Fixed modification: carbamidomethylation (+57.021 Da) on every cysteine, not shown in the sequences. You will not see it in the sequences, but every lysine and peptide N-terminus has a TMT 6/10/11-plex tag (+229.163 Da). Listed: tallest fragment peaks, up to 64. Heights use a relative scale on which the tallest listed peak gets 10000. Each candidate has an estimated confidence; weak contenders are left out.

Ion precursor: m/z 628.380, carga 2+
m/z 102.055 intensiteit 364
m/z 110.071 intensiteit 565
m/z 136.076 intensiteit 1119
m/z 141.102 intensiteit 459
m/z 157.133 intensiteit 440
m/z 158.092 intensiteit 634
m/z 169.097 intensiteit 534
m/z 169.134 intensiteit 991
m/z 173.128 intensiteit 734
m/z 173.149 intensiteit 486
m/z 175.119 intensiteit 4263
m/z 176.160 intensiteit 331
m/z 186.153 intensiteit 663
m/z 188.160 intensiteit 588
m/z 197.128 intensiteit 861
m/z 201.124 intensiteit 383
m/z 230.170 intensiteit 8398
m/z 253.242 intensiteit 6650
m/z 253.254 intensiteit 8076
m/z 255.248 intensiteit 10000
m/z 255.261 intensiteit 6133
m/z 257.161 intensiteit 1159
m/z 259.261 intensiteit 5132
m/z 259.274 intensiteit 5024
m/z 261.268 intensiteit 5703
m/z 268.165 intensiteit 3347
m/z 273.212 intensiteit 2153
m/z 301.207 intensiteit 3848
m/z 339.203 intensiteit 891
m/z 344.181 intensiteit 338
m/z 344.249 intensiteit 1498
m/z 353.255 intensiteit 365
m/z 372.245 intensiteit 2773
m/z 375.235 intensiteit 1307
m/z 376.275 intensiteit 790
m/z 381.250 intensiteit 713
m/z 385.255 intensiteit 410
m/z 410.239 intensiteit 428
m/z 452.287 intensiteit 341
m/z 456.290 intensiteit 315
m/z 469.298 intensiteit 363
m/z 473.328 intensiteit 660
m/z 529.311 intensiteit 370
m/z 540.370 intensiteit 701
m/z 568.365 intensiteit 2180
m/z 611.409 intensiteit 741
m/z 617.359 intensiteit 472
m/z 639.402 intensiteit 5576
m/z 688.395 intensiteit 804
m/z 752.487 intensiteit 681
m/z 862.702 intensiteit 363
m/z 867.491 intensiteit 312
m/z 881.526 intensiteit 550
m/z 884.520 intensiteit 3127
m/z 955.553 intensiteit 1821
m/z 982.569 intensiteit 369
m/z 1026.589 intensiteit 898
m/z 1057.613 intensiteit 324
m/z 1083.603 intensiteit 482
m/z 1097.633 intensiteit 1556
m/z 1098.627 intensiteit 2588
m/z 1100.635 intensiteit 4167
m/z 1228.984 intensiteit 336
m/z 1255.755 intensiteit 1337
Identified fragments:
175.12: y1 +R
375.24: y3 +TV
617.36: y5 +IE
688.40: y6 +A
884.52: y8 +PV
955.55: y9 +A
301.21: b1 +A
372.25: b2 +A
469.30: b3 +P
568.37: b4 +V
639.40: b5 +A
752.49: b6 +I
881.53: b7 +E
982.57: b8 +T
158.09: y1-NH3
257.16: y2-NH3
867.49: y8-NH3
273.21: a1
344.25: a2
540.37: a4
611.41: a5
1255.76: prec
268.17: APV internal
339.20: APVA internal
344.18: IET internal
381.25: PVAI internal
102.06: imm E
230.17: cleaved tag
Likeliest peptide: AAPVAIETVR
Probability: 99%
Other contenders: none
Chemical formula: C53[13C]4H99N14[15N]O16
Explained intensity: 42%
Bond coverage: 9 of 9
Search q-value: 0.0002

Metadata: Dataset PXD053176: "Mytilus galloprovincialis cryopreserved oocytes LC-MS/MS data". Material from Mytilus galloprovincialis was analysed. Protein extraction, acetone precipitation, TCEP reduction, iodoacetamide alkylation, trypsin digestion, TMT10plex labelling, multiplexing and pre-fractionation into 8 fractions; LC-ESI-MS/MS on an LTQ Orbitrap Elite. The sample: material: oocytes; multiplexed conditions: seawater control, DMSO 1.5 M, ethylene glycol 1.5 M, each cryoprotectant with flash freezing or monitored slow freezing; fraction: 3. Enzyme used for proteolysis: trypsin. The measurements were made on LTQ Orbitrap Elite.